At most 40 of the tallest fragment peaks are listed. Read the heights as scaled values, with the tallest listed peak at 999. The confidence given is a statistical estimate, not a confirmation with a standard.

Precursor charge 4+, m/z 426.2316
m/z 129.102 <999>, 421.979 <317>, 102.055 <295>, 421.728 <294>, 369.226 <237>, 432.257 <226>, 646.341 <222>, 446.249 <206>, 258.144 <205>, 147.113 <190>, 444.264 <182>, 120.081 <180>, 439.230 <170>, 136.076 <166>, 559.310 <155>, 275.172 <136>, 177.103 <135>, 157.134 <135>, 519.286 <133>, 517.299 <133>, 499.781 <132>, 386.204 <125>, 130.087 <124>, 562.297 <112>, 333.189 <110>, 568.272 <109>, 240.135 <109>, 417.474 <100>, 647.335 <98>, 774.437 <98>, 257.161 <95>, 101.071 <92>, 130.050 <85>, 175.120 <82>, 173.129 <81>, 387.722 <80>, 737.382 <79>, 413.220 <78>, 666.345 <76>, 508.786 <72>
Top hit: QQKAETELKELEQK
Chance of being right: 0.99
Mods: none | Elemental formula: C72H124N20O27 | Theoretical neutral mass: 1700.8945 Da | Error: +1.7 ppm | Cleavages seen: 8 of 13 | From protein: Myosin-11 (Myh11, O08638) | Organism: Mus musculus | Measured neutral mass: 1700.897 Da | Order not shown by the fragments: Q1-E5, L11-E12
Assigned peaks: 101.071 is a1; 102.055 is Imm-E; 129.102 is y1-H2O; 130.087 is y1-NH3; 147.113 is y1; 257.161 is y2-H2O; 258.144 is y2-NH3; 275.172 is y2; 386.204 is y3-H2O; 387.722 is y6++; 421.728 is precursor-H2O++++; 421.979 is precursor-NH3++++; 439.230 is b4-NH3; 444.264 is y7++; 499.781 is y8-H2O++; 508.786 is y8++; 517.299 is y4; 559.310 is y9++; 568.272 is b5-NH3; 646.341 is y5; 774.437 is y6

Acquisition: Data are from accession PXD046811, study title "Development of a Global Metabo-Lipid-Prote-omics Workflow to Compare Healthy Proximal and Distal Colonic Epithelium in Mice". In terms of species, the sample is from Mus musculus. The sample: genotype: wild type; health: healthy. The protein sample was treated with trypsin for digestion. MS/MS on Q Exactive HF-X, fragmentation by HCD.